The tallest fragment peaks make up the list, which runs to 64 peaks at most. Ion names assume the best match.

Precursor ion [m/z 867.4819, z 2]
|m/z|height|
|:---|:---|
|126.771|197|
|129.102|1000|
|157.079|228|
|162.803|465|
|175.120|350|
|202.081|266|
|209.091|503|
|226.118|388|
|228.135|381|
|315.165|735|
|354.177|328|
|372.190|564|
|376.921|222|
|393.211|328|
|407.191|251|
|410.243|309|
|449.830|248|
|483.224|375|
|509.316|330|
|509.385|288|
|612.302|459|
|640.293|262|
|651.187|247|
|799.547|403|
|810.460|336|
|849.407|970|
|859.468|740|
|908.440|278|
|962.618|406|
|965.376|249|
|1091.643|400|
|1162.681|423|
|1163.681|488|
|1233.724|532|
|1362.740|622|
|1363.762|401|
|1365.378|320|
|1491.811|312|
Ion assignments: 175.12 = y1; 226.12 = b2-NH3; 354.18 = b3-H2O; 372.19 = b3; 483.22 = b4-H2O; 799.55 = y7; 810.46 = y14^2; 962.62 = y8; 1091.64 = y9; 1162.68 = y10; 1163.68 = y10+i; 1233.72 = y11; 1491.81 = y13
Putative IDs:
  NKEEAAEYAKLLAKR: 0.99
PTMs: none
Molecular formula: C76H128N22O24
Calculated mass: 1732.9472 Da
Mass error: +1.2 ppm
Cleavages seen: 9 of 14
Species: Homo sapiens
Measured neutral mass: 1732.949 Da

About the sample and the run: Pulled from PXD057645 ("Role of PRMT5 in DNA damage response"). Taxonomy: Homo sapiens. Conditions of this sample: treatment: untreated. The proteins were cleaved with trypsin. Instrument and fragmentation method: Orbitrap Exploris 240, HCD.